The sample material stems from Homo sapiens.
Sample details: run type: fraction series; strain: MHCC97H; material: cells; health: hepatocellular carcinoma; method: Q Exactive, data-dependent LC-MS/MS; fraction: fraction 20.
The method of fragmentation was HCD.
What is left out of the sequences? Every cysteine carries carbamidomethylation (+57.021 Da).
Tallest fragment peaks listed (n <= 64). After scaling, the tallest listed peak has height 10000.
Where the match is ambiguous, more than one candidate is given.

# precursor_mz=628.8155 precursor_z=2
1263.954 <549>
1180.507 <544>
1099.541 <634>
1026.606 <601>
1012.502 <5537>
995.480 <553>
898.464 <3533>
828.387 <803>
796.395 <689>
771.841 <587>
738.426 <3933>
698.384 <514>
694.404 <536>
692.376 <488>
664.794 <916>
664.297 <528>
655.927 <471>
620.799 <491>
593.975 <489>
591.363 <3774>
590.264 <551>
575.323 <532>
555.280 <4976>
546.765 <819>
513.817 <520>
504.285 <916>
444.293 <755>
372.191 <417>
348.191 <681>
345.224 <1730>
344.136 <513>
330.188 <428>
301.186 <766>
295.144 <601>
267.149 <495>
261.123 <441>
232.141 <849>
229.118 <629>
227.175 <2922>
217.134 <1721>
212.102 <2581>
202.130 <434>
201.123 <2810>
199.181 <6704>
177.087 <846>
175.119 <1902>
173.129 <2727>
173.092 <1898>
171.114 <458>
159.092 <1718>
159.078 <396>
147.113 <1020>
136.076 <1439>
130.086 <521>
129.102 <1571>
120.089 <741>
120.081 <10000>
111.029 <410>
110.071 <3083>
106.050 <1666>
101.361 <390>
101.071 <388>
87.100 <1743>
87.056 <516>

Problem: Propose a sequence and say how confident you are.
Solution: FPNCFFVLGR
Probability correct: 99%

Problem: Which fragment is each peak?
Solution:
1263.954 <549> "?"
1180.507 <544> "?"
1099.541 <634> "?"
1026.606 <601> "?"
1012.502 <5537> "y(8)"
995.480 <553> "y(8)-NH3"
898.464 <3533> "y(7)"
828.387 <803> "?"
796.395 <689> "?"
771.841 <587> "?"
738.426 <3933> "y(6)"
698.384 <514> "?"
694.404 <536> "?"
692.376 <488> "?"
664.794 <916> "?"
664.297 <528> "?"
655.927 <471> "?"
620.799 <491> "?"
593.975 <489> "?"
591.363 <3774> "y(5)"
590.264 <551> "?"
575.323 <532> "?"
555.280 <4976> "y(9)(2+)"
546.765 <819> "y(9)-NH3(2+)"
513.817 <520> "?"
504.285 <916> "?"
444.293 <755> "y(4)"
372.191 <417> "?"
348.191 <681> "?"
345.224 <1730> "y(3)"
344.136 <513> "?"
330.188 <428> "?"
301.186 <766> "?"
295.144 <601> "internal FF"
267.149 <495> "internal FF-CO"
261.123 <441> "?"
232.141 <849> "y(2)"
229.118 <629> "?"
227.175 <2922> "?"
217.134 <1721> "a(2)"
212.102 <2581> "internal PN"
202.130 <434> "?"
201.123 <2810> "?"
199.181 <6704> "?"
177.087 <846> "?"
175.119 <1902> "y(1)"
173.129 <2727> "?"
173.092 <1898> "?"
171.114 <458> "internal LG"
159.092 <1718> "?"
159.078 <396> "?"
147.113 <1020> "?"
136.076 <1439> "?"
130.086 <521> "?"
129.102 <1571> "?"
120.089 <741> "?"
120.081 <10000> "F immonium"
111.029 <410> "?"
110.071 <3083> "?"
106.050 <1666> "?"
101.361 <390> "?"
101.071 <388> "?"
87.100 <1743> "?"
87.056 <516> "N immonium"

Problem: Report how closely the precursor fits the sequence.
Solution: The m/z should be 628.8159 in theory, so the error is -0.6 ppm.

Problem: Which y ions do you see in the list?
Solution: y1, y2, y3, y4, y5, y6, y7, y8 and y9.

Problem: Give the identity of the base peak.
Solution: Peak at m/z 120.081, assigned F immonium: the immonium ion of phenylalanine.

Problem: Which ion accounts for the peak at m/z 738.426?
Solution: m/z 738.426 corresponds to y(6), i.e. the last 6 residues (FFVLGR), charge 1+.